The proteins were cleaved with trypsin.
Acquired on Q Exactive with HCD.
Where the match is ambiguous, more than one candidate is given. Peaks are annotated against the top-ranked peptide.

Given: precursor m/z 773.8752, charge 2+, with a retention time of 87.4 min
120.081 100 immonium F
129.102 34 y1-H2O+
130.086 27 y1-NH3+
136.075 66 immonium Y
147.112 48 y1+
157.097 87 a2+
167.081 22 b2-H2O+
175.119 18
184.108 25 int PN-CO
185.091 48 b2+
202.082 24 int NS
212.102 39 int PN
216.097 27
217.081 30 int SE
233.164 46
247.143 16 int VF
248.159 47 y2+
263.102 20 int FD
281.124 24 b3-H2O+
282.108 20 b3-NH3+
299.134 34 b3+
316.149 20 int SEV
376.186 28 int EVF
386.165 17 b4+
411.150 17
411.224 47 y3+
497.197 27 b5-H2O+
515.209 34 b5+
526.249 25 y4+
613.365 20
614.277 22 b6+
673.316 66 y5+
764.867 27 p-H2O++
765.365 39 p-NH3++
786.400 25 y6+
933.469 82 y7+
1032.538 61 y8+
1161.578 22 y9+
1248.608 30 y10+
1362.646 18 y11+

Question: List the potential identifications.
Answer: SPNSEVFIFDYTK, very high, 99%

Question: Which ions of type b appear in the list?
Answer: b2, b3, b4, b5 and b6.

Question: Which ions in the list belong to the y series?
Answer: y1, y2, y3, y4, y5, y6, y7, y8, y9, y10 and y11.